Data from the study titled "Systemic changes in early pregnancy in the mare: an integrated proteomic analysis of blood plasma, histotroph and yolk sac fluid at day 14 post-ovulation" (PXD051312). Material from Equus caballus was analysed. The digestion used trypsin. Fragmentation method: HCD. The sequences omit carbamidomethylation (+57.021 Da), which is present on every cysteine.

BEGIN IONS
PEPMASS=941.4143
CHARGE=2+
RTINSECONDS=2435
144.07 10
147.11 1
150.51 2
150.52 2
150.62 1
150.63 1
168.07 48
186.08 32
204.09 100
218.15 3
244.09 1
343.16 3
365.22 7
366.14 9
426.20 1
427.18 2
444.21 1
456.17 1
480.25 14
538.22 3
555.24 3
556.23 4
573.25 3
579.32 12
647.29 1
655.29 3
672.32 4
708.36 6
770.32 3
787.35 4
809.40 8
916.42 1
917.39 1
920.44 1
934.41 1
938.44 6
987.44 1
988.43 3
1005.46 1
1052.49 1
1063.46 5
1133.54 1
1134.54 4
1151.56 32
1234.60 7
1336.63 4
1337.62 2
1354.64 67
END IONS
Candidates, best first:
1. VN[Glycan:HexNAc2Hex2]ETEVDFAK: fairly high
Chemical formula: C78H124N14O39; Calculated monoisotopic mass: 1880.8150 Da; Explained intensity: 92%; Bond coverage: 9 of 9; From protein: Cellular repressor of E1A stimulateds 1 (CREG1, F6XUV6); Residues: 159-168
Labelled peaks: HexNAc fragment = 144.07, y1 = 147.11, HexNAc-2H2O = 168.07, HexNAc-H2O = 186.08, HexNAc = 204.09, y2 = 218.15, NE internal = 244.09, b3 = 343.16, y3 = 365.22, HexHexNAc = 366.14, b4-H2O = 426.20, b4-NH3 = 427.18, b4 = 444.21, y4 = 480.25, b5-H2O = 555.24, b5-NH3 = 556.23, b5 = 573.25, y5 = 579.32, b6-NH3 = 655.29, b6 = 672.32, y6 = 708.36, b7-NH3 = 770.32, b7 = 787.35, y7 = 809.40, b8-H2O = 916.42, b8-NH3 = 917.39, y8-H2O = 920.44, b8 = 934.41, y8 = 938.44, b9-H2O = 987.44, b9-NH3 = 988.43, b9 = 1005.46, y9 = 1052.49, Y0 = 1151.56, Y1 = 1354.64